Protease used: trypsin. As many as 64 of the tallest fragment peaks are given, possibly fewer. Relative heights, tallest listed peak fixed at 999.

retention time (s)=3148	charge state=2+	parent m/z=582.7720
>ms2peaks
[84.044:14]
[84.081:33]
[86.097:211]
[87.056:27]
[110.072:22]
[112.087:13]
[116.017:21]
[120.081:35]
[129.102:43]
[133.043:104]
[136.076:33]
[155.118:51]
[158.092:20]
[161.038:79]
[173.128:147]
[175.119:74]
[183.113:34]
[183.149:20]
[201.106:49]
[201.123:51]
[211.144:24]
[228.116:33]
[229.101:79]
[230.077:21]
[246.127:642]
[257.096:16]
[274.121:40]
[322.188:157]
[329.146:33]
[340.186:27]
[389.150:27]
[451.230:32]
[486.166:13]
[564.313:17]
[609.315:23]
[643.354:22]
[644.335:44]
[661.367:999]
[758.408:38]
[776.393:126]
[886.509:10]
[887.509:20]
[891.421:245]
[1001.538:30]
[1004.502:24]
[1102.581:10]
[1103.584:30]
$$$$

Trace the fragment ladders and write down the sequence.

The precursor m/z of 582.7720 at charge 2+ translates to a neutral mass of 1163.529 Da.

The y series goes from the C-terminus, and its starting value is water plus a proton (19.018):
y1 175.119: +156.101 = R
y2 322.188: +147.069 = F
y3 451.230: +129.042 = E
y4 564.313: +113.083 = L/I
y5 661.367: +97.054 = P
y6 776.393: +115.026 = D
y7 891.421: +115.028 = D
y8 1004.502: +113.081 = L/I
Subtracting the last y ion from MH+: 160.03 = C(+57.02)

Series: b; read from: N-terminus; start: a proton (1.007):
b2 274.121: +273.114 = a mass that would fit C(+57.02) + L/I, or S + W
b3 389.150: +115.029 = D

So the match is C(cam)IDDPLEFR, and its mass works out to 1163.528 Da. The ladders do not distinguish L from I.

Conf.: 0.99
Fragment ions: y5 = 661.367 | a2 = 246.127 | y7 = 891.421 | Imm-L/I = 86.097 | y2 = 322.188 | y6 = 776.393 | a1 = 133.043 | y1 = 175.119 | y5-NH3 = 644.335 | b2 = 274.121 | Imm-F = 120.081 | y3 = 451.230 | int. PLE = 340.186 | b3 = 389.150 | int. PL = 211.144 | y8 = 1004.502 | y5-H2O = 643.354 | int. PL-CO = 183.149 | y1-NH3 = 158.092 | y4 = 564.313 | Imm-E-H2O = 84.044 | b4-H2O = 486.166 | Imm-R-NH3 = 112.087